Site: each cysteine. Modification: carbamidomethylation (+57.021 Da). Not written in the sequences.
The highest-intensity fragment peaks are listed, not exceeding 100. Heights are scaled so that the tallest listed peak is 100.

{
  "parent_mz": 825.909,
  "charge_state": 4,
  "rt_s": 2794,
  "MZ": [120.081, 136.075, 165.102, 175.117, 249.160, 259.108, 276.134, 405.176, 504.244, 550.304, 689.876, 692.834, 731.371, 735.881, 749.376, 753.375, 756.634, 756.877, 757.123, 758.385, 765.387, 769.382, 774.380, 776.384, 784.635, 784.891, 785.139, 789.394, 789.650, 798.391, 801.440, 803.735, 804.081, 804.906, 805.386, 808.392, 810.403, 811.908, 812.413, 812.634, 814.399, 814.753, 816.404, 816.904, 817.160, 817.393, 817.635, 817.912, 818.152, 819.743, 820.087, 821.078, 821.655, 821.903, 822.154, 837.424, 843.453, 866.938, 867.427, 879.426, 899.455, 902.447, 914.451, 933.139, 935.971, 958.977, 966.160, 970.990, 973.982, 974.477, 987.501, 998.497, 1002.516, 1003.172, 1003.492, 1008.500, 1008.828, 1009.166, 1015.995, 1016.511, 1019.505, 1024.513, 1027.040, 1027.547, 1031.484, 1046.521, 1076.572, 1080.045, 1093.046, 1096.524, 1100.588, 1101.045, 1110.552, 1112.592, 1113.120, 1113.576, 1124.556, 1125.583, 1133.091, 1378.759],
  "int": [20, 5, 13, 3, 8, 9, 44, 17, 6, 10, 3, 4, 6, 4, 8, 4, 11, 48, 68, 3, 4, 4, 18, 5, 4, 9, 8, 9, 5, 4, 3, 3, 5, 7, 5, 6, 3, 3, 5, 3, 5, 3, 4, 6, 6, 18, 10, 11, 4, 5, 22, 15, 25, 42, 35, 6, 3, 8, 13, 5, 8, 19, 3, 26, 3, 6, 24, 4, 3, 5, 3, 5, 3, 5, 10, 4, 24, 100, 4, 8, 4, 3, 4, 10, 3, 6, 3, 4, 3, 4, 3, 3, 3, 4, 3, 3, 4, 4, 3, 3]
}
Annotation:
120.081	immonium F
136.075	immonium Y
175.117	y(1)
259.108	b(2)-NH3
276.134	b(2)
405.176	b(3)
504.244	b(4)
692.834	b(11)++
749.376	b(12)++
757.123	y(25)++++
776.384	b(13)-NH3++
784.891	b(13)++
803.735	y(20)+++
814.399	y(13)-H2O++
821.655	p-NH3++++
821.903	p-NH3++++ 13C
822.154	p-NH3++++ 13C2
837.424	y(21)+++
866.938	y(14)++
899.455	y(22)+++
902.447	y(15)++
933.139	y(23)+++
958.977	y(16)++
966.160	y(24)+++
1009.166	y(25)+++
1015.995	y(17)++
1080.045	y(18)++
1124.556	b(9)-H2O
Ranked matches:
* FQEVTWTHLQNIASNYNVSYNVDVRFR: 0.90
Modifications: none; Formula: C149H218N42O44; Matched intensity: 52%; Cleavages seen: 12 of 26; Order taken from the database: F1-Q2, H8-L9, S14-F26

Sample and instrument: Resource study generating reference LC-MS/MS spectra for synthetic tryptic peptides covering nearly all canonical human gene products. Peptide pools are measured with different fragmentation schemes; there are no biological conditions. Recorded for this sample: run type: standard. Peptides were fragmented with HCD. These are synthetic peptides, not a digest.